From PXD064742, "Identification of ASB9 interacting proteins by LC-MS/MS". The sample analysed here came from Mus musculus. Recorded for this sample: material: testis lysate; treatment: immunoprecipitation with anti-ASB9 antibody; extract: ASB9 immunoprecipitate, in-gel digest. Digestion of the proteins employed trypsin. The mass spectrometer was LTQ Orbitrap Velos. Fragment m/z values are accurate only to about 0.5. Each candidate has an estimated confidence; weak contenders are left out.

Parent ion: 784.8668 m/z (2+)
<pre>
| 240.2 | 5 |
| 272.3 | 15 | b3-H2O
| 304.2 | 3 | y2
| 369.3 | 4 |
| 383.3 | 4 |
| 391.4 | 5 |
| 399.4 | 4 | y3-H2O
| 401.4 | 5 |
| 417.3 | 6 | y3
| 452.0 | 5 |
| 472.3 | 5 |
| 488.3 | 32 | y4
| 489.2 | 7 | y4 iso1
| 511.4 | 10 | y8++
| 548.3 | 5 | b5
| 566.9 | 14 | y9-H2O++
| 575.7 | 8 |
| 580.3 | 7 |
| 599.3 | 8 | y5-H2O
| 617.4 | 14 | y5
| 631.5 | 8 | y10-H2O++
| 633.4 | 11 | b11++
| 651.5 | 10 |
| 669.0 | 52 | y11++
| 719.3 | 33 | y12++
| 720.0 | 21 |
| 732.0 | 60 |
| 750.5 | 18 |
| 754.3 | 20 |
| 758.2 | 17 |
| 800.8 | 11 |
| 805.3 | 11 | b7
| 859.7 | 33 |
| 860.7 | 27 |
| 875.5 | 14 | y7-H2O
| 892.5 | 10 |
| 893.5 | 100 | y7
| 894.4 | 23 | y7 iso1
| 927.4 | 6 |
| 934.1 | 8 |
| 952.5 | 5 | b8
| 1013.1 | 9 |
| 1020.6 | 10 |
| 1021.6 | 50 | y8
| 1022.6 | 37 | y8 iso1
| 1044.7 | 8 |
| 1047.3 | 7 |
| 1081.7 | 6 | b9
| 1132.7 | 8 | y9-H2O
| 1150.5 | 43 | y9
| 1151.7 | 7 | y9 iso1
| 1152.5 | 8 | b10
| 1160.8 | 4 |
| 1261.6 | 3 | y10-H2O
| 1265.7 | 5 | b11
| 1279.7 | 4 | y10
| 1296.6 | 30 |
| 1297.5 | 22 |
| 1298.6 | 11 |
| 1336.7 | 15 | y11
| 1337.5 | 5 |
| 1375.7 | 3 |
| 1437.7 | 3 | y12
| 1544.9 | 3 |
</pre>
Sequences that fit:
* MTGEEKEFEAIER [high, 99%]
Chemical formula: C66H105N17O25S | Error: +0.1 ppm | Explained intensity: 59% | Bonds covered: 11 of 12 | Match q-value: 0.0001 | Source protein: Cleavage and polyadenylation specificity factor subunit 1 (Cpsf1, Q9EPU4) | Neutral mass: 1567.719 Da | Residues the ladder does not order: E12-R13